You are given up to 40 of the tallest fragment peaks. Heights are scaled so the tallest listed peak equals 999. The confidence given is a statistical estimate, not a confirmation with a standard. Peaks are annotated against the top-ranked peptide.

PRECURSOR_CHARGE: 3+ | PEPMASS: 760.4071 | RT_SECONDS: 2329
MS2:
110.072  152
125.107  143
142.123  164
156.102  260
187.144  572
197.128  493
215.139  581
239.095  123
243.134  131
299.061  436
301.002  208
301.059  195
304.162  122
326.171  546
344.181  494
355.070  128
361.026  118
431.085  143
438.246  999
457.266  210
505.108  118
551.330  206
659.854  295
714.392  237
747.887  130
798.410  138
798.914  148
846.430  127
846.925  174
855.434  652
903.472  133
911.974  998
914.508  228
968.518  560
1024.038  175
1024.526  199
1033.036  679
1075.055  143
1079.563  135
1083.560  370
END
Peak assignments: 438.25 (y4), 551.33 (y5 +L), 714.39 (y6 +Y), 914.51 (y7 +K(+72.02)), 747.89 (y12(2+)), 798.41 (y13(2+) +T), 855.43 (y14(2+) +N), 911.97 (y15(2+) +I), 968.52 (y16(2+) +I), 1033.04 (y17(2+) +E), 1083.56 (y18(2+) +T), 215.14 (b2 +LT), 344.18 (b3 +E), 457.27 (b4 +I), 846.43 (y14-H2O(2+)), 846.93 (y14-NH3(2+)), 1024.04 (y17-H2O(2+)), 1024.53 (y17-NH3(2+)), 1075.06 (y18-NH3(2+)), 197.13 (b2-H2O), 326.17 (b3-H2O), 187.14 (a2), 243.13 (internal EI), 110.07 (imm(H)), 798.91 (y13(2+) M+1)
Best candidate: LTEIINTTHENVK(+72.02)YLPGHK
Match confidence: 0.90
Modified residues: lactylation on K13; Formula: C102H163N27O32; Calculated monoisotopic mass: 2278.1957 Da; Error: +1.6 ppm; Matched intensity: 77%; Bonds covered: 11 of 18; Neutral mass: 2278.199 Da; Order not fixed by the main ion series: T8-V12, P16-K19

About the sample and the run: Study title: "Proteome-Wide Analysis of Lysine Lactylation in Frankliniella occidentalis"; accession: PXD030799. Sample: Frankliniella sp. BIOUG14947-G11. Whole thrips ground in liquid nitrogen, urea lysis, TCA precipitation, trypsin digestion, anti-L-lactyllysine antibody immunoaffinity enrichment; nanoLC reversed-phase C18, 60 min gradient, Orbitrap data-dependent MS/MS (HCD). Conditions of this sample: material: whole insect; extract: anti-lactyllysine immunoaffinity enrichment. The proteins underwent trypsin digestion. The spectra come from Q Exactive HF, and fragmentation was by HCD.